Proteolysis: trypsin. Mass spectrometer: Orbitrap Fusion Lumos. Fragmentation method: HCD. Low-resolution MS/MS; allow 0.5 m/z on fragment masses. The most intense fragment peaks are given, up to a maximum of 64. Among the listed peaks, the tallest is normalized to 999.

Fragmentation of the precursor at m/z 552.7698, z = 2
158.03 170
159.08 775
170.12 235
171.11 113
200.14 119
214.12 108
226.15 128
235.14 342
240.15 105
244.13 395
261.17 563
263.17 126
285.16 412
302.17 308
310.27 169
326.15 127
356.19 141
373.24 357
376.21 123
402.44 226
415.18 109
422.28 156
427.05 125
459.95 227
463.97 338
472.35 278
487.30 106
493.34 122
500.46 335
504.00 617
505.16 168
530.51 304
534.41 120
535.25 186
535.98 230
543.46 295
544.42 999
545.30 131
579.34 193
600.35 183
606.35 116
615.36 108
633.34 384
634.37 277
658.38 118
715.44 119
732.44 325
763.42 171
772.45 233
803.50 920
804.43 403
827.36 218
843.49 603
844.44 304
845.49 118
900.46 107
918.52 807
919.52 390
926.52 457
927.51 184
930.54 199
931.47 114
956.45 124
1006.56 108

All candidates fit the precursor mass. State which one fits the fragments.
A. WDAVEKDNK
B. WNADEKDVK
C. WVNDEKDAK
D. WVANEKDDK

A. Matched b and y ion counts: 14 for A, 5 for B, 3 for C and 7 for D.

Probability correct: 99%
Peaks accounted for:
ion	m/z
y2	261.17
y3	376.21
y5	633.34
y6	732.44
y7	803.50
y7^2	402.44
y8	918.52
y8^2	459.95
b2	302.17
b3	373.24
b4	472.35
y4-17	487.30
y5-18	615.36
y6-17	715.44
y8-18	900.46
b7-17	827.36
y7 M+1	804.43
y8 M+1	919.52